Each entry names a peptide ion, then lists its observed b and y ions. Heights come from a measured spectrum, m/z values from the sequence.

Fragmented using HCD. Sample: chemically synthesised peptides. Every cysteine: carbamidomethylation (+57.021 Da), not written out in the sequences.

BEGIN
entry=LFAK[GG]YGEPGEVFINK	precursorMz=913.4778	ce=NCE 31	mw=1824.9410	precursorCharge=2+
147.113 600 y1
261.160 5801 b2
332.197 800 b3
374.240 1700 y3
521.308 3201 y4
574.335 2200 b4
620.377 1300 y5
653.327 100 b11(2+)
737.398 1500 b5
747.883 1500 y12(2+)
749.419 300 y6
783.404 1000 y13(2+)
794.420 400 b6
806.441 600 y7
856.936 800 y14(2+)
903.493 10000 y8
923.462 1600 b7
1032.536 900 y9
1089.557 6602 y10
1206.579 400 b10
1252.621 6099 y11
1305.647 700 b11
1452.716 500 b12
1494.759 500 y12
1565.796 800 y13
END

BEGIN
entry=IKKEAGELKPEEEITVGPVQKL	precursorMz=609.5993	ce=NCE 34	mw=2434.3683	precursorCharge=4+
132.102 1500 y1
242.186 2400 b2
260.197 3000 y2
292.692 4199 y5(2+)
321.203 1801 y6(2+)
370.737 600 y7(2+)
378.716 300 b7(2+)
388.255 2500 y3
451.586 400 b12(3+)
487.324 1700 y4
494.600 1600 b13(3+)
499.324 1400 b4
522.963 500 y14(3+)
532.294 300 b14(3+)
565.977 1300 b15(3+)
570.361 900 b5
584.377 4700 y5
612.353 700 b11(2+)
627.382 500 b6
641.398 10000 y6
676.875 1801 b12(2+)
740.466 3301 y7
741.396 8901 b13(2+)
756.425 2200 b7
783.940 1200 y14(2+)
797.938 3401 b14(2+)
841.514 2400 y8
848.462 2600 b15(2+)
869.509 1801 b8
926.507 700 b17(2+)
933.515 400 y17(2+)
997.604 1200 b9
END

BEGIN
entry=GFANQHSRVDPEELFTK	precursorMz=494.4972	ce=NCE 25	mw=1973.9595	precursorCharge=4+
147.113 200 y1
205.097 800 b2
248.160 200 y2
254.660 100 y4(2+)
371.513 200 b10(3+)
395.229 600 y3
432.229 100 y7(2+)
508.313 500 y4
529.271 200 y13(3+)
556.765 400 b10(2+)
567.285 600 y14(3+)
590.964 10000 y15(3+)
605.292 200 b11(2+)
637.356 600 y5
639.987 200 y16(3+)
660.843 200 y11(2+)
669.813 700 b12(2+)
729.373 300 y12(2+)
734.334 700 b13(2+)
793.402 200 y13(2+)
863.451 1200 y7
END